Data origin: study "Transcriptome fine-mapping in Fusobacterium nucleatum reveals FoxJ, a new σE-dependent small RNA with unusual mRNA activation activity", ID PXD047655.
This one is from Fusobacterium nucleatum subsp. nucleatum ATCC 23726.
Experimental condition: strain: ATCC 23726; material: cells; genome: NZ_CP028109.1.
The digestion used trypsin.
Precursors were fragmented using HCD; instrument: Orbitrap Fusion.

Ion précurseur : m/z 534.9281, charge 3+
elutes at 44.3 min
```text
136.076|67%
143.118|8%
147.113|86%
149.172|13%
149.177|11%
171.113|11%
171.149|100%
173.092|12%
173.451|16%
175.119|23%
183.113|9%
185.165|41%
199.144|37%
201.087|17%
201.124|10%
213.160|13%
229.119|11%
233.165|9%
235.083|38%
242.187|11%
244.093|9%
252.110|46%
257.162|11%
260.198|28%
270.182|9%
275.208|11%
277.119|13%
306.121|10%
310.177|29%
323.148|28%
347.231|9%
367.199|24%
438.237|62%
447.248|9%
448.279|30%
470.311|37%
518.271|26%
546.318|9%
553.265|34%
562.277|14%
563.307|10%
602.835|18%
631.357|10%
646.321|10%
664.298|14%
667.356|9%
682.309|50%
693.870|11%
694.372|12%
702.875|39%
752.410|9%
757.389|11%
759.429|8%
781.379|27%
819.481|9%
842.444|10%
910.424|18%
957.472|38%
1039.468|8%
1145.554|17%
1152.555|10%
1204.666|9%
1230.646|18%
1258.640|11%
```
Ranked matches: {"NHAKLEEVEDAGYK": 0.99}
PTMs: none
Calculated mass: 1601.7686 Da
Intensity explained: 44%
Cleavages seen: 12 of 13
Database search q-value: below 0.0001
Measured neutral mass: 1601.762 Da
Order taken from the database: N1-H2
What each peak is: 136.076 immonium Y; 147.113 y1+; 201.124 EV-CO internal; 229.119 EV internal; 235.083 b2-NH3+; 242.187 KL internal; 244.093 DAG internal; 252.110 b2+; 306.121 b3-NH3+; 310.177 y2+; 323.148 b3+; 367.199 y3+; 438.237 y4+; 546.318 b5-H2O+; 553.265 y5+; 664.298 y6-H2O+; 682.309 y6+; 781.379 y7+; 910.424 y8+; 1039.468 y9+; 1152.555 y10+